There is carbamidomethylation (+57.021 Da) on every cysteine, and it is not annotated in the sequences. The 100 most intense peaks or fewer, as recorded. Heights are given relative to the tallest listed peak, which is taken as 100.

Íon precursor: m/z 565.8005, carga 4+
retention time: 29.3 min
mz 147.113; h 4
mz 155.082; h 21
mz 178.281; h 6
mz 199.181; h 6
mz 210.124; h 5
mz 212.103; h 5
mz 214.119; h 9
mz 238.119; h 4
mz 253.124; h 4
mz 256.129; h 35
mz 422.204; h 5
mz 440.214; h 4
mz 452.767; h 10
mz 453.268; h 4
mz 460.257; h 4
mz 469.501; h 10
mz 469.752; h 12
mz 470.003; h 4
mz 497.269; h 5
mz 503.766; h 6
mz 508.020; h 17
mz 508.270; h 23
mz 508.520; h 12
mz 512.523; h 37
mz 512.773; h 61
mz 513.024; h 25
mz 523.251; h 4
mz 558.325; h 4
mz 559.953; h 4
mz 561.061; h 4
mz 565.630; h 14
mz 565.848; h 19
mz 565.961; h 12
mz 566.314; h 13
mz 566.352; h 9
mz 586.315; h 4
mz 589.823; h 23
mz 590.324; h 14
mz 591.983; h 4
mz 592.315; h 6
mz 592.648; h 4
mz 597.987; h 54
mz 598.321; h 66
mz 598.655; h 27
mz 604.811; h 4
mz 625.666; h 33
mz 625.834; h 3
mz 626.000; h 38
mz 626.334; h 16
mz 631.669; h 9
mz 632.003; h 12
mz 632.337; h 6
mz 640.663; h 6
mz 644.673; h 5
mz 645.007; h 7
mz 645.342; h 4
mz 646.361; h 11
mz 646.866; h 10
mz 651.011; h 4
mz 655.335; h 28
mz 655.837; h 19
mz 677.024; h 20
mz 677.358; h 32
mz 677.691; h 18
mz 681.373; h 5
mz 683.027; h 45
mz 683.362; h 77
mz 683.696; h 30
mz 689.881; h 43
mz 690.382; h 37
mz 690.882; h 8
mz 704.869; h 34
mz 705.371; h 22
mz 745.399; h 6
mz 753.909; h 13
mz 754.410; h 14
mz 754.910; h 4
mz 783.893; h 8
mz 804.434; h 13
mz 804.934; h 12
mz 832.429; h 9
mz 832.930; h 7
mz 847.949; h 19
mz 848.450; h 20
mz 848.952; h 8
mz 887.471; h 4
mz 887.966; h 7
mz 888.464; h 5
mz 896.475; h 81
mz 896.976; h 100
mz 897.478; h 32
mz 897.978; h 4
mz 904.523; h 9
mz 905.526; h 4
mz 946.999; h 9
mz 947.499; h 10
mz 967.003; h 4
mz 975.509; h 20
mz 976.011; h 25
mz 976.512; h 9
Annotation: 147.113 [y1]; 214.119 [b3]; 238.119 [internal-PGT-H2O]; 256.129 [internal-PGT]; 440.214 [internal-PGTPS]; 460.257 [y12^3+]; 512.523 [y19^4+]; 512.773 [y19^4+ M+1]; 513.024 [y19^4+ M+2]; 589.823 [y10^2+]; 590.324 [y10^2+ M+1]; 597.987 [y16^3+]; 598.321 [y16^3+ M+1]; 598.655 [y16^3+ M+2]; 631.669 [y17^3+]; 632.003 [y17^3+ M+1]; 632.337 [y17^3+ M+2]; 646.361 [y11^2+]; 646.866 [y11^2+ M+1]; 681.373 [y12-NH3^2+]; 683.027 [y19^3+]; 683.362 [y19^3+ M+1]; 683.696 [y19^3+ M+2]; 689.881 [y12^2+]; 690.382 [y12^2+ M+1]; 690.882 [y12^2+ M+2]; 745.399 [y13-NH3^2+]; 753.909 [y13^2+]; 754.410 [y13^2+ M+1]; 754.910 [y13^2+ M+2]; 804.434 [y14^2+]; 804.934 [y14^2+ M+1]; 847.949 [y15^2+]; 848.450 [y15^2+ M+1]; 848.952 [y15^2+ M+2]; 887.471 [y16-H2O^2+]; 887.966 [y16-NH3^2+]; 888.464 [y16-NH3^2+ M+1]; 896.475 [y16^2+]; 896.976 [y16^2+ M+1]; 897.478 [y16^2+ M+2]; 897.978 [y16^2+ M+3]; 946.999 [y17^2+]; 947.499 [y17^2+ M+1]; 967.003 [y18-NH3^2+]; 975.509 [y18^2+]; 976.011 [y18^2+ M+1]; 976.512 [y18^2+ M+2]
Putative peptide: GGVPGTPSTQSLGSRNFIRNSK (almost certain, 99%)
Modifications: none
Share of listed intensity explained: 65%
Backbone bonds with an ion: 11 of 21
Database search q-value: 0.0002
Protein's organism: Homo sapiens
Residues whose order the peaks leave open: G1-V3, G13-S21

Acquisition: Organisms in this study: Homo sapiens and Mus musculus. Conditions of this sample: genotype: JMJD5 wild type. Proteins were cut into peptides with trypsin. The instrument in this experiment was Orbitrap Fusion Lumos; ions were fragmented by HCD.